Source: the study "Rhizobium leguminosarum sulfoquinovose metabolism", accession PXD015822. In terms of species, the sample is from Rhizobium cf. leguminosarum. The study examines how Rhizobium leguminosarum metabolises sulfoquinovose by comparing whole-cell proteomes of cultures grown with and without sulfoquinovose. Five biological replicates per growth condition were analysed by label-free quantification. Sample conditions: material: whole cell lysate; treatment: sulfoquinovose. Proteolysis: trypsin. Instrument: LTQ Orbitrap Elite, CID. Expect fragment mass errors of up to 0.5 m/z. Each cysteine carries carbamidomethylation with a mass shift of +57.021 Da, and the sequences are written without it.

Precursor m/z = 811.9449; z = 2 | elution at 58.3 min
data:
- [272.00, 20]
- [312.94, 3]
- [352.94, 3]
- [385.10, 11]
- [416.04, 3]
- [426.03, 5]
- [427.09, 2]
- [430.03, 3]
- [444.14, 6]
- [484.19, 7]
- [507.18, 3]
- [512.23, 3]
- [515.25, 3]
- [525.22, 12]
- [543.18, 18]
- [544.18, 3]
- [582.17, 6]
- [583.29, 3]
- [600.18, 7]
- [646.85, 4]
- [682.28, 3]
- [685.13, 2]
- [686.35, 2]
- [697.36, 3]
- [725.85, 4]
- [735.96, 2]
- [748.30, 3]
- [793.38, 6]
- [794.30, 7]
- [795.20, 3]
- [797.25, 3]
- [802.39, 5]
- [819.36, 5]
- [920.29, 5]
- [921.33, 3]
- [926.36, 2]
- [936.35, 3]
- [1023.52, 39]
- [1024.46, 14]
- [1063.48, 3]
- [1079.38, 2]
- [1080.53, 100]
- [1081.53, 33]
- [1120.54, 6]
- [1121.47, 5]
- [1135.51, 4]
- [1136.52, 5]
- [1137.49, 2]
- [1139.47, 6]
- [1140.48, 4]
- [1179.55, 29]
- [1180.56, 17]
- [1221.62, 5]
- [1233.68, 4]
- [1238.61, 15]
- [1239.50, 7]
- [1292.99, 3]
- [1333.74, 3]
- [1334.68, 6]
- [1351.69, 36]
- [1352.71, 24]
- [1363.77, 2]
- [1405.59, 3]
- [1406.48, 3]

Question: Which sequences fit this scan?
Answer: ATSAIVGPNDNVVIPR, 0.99

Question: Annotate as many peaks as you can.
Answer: 272.00: y2+; 312.94: b4-H2O+; 385.10: y3+; 416.04: a5+; 426.03: b5-H2O+; 444.14: b5+; 484.19: y4+; 512.23: y9++; 515.25: a6+; 525.22: b6-H2O+; 543.18: b6+; 544.18: b6+ iso1; 582.17: b7-H2O+; 600.18: b7+; 646.85: y12++; 682.28: y13++; 725.85: y14++; 793.38: b9-H2O+; 1023.52: y9+; 1024.46: y9+ iso1; 1063.48: y10-NH3+; 1080.53: y10+; 1081.53: y10+ iso1; 1139.47: b12+; 1140.48: b12+ iso1; 1179.55: y11+; 1180.56: y11+ iso1; 1221.62: b13-NH3+; 1238.61: b13+; 1239.50: b13+ iso1; 1333.74: b14-H2O+; 1334.68: b14-NH3+; 1351.69: b14+; 1352.71: b14+ iso1; 1363.77: y13+

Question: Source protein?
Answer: 2-hydroxyhepta-2,4-diene-1,7-dioate isomerase (A4U53_21565, A0A179BT45, Rhizobium leguminosarum), residues 100 to 115 (shared; other genes: 2).